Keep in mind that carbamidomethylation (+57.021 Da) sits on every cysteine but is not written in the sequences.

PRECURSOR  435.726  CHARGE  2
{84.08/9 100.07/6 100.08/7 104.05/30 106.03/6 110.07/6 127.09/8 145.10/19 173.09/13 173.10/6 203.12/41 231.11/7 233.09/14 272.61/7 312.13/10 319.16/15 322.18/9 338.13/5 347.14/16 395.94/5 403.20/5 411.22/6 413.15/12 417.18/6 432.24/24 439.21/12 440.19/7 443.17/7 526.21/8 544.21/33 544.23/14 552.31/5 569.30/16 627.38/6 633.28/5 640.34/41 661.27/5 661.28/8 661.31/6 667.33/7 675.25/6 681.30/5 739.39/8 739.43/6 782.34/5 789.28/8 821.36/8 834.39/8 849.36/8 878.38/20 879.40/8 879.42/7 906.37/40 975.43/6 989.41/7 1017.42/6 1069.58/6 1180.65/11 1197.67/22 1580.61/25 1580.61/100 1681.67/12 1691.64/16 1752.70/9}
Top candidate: MVAHLN(deam)GK (confidence 65%)
Measured neutral mass: 869.437 Da
Ion assignments:
immonium M 104.05
a2 203.12
b2 231.11
y3 319.16
int. AHL 322.18
a4 411.22
y4 432.24
b4 439.21
y5 569.30
y6 640.34
b6 667.33
y7 739.39

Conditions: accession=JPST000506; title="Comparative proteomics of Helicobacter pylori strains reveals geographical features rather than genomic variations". The study profiles the whole proteomes of 7 Helicobacter pylori strains by LC-MS/MS. It searches the data against a non-redundant tryptic peptide database built from 52 sequenced H. pylori genomes, so that strains without a sequenced genome can also be analysed. Strains are clustered by proteome profile and compared with genome-based clustering, and phosphorylation sites are identified. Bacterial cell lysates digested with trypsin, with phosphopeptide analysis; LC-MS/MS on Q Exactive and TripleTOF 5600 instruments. Proteins were proteolysed with trypsin.